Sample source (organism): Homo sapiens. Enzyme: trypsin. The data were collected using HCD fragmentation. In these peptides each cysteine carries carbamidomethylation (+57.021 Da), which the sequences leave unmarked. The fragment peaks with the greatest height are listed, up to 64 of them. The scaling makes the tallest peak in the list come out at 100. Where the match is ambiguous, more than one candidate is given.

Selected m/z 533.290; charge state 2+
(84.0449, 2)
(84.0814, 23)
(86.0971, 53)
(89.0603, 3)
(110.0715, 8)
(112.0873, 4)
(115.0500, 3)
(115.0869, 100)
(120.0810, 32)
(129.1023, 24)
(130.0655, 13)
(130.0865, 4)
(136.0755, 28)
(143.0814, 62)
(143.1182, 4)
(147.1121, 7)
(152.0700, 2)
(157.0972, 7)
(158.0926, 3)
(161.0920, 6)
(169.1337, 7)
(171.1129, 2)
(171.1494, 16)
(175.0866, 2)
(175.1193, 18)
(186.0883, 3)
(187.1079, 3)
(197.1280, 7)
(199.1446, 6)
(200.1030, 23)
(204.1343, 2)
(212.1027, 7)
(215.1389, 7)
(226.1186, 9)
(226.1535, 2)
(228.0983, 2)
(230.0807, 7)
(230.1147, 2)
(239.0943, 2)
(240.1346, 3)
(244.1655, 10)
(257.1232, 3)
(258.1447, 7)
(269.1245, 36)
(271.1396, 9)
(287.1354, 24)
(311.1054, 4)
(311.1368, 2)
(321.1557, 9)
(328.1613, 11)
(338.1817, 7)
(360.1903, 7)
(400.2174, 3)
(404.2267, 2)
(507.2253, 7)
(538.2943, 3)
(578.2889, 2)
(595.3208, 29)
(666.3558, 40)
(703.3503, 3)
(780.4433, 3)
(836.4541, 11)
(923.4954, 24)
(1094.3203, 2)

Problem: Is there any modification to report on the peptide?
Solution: Yes. The peptide carries the following: carbamylation on the N-terminus.

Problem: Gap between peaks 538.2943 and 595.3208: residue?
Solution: With a residue mass of 57.0215, glycine (G) matches the gap of 57.0265.

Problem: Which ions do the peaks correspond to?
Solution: 175.12 (y1 +R) | 338.18 (y2 +Y) | 538.29 (y4 +SI) | 595.32 (y5 +G) | 666.36 (y6 +A) | 836.45 (y8 +GL) | 923.50 (y9 +S) | 143.08 (b1 +[Carbamyl]-V) | 230.11 (b2 +S) | 287.14 (b3 +G) | 400.22 (b4 +L) | 158.09 (y1-NH3) | 321.16 (y2-NH3) | 578.29 (y5-NH3) | 212.10 (b2-H2O) | 269.12 (b3-H2O) | 115.09 (a1) | 143.12 (internal-GL-CO) | 171.11 (internal-GL) | 240.13 (internal-SGL-H2O) | 258.14 (internal-SGL) | 86.10 (imm L/I) | 112.09 (imm R-NH3) | 136.08 (imm Y)

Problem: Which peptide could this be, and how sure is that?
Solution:
#1 [Carbamyl]-VSGLAGSIYR (99%)

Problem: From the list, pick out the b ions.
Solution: b1, b2, b3 and b4.

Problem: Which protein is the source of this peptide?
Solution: C-Jun-amino-terminal kinase-interacting protein 3 (MAPK8IP3, Q9UPT6), residues 29 to 38 (not unique: other genes encoding it, 1).

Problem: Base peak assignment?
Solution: Peak at m/z 115.0869, assigned a1: the first residue (V), charge 1+, minus CO.